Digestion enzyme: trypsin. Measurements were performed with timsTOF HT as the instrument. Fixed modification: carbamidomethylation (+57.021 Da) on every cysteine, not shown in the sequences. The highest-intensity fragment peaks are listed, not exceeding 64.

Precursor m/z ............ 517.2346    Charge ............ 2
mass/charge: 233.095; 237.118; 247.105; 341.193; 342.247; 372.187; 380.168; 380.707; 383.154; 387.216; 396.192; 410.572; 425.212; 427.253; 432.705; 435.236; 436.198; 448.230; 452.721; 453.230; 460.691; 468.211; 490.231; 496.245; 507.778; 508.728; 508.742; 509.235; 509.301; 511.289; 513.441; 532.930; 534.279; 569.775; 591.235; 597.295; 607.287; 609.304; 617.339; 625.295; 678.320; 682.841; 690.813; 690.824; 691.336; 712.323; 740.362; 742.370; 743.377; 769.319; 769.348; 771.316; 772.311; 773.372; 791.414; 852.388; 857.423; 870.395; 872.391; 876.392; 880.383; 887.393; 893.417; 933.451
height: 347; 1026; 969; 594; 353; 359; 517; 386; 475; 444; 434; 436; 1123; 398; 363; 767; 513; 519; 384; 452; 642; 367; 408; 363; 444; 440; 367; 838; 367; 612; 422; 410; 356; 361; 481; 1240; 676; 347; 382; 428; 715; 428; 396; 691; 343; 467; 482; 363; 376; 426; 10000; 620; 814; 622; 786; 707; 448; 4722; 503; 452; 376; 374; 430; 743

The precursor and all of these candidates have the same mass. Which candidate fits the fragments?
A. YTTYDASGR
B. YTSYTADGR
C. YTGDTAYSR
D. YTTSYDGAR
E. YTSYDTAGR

C, which is YTGDTAYSR. Series b and y, matched ions: 2 for A, 2 for B, 7 for C, 2 for D and 2 for E.

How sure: near certain
Explained peaks: y3+ at 425.212, y4+ at 496.245, y5+ at 597.295, y6+ at 712.323, y7+ at 769.348, y8+ at 870.395, b7+ at 772.311, y8-H2O+ at 852.388, b2-H2O+ at 247.105, b6-H2O+ at 591.235